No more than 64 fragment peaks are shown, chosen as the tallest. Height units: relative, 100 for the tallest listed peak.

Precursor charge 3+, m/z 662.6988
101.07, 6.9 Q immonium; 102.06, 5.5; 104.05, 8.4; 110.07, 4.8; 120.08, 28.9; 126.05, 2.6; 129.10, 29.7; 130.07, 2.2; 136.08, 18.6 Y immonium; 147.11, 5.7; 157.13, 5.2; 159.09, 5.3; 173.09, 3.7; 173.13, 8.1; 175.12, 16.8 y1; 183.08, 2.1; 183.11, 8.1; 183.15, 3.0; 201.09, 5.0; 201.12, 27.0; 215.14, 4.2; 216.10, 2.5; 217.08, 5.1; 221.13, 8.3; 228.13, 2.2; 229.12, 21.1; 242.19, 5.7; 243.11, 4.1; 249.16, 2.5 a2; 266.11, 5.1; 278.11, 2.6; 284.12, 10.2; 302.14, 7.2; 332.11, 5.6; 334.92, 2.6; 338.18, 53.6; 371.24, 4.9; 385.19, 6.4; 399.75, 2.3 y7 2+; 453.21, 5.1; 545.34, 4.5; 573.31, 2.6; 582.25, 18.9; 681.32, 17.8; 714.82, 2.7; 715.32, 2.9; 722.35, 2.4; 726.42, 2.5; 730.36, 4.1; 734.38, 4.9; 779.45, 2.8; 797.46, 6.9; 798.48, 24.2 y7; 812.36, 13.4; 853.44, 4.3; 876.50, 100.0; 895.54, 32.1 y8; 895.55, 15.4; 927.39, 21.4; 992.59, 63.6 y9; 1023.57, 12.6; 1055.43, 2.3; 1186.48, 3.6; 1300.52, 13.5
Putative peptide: YLNQVYNVPPPSQVLVR
Certainty: good
Modified residues: none | Elemental formula: C92H144N24O25 | Monoisotopic mass: 1985.0734 Da | Mass error: +0.6 ppm | Intensity explained: 23% | Protein match: Ubiquitin-like domain-containing protein (Tb05.26K5.910, Q57ZT8)

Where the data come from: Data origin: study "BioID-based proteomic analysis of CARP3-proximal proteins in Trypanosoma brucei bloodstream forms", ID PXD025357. Species sampled: Trypanosoma brucei. Conditions of this sample: material: cells; time: bloodstream form. The protein sample was treated with trypsin for digestion. Measured on Q Exactive. Fragments with a clear isotope pattern were recalculated as singly charged ions.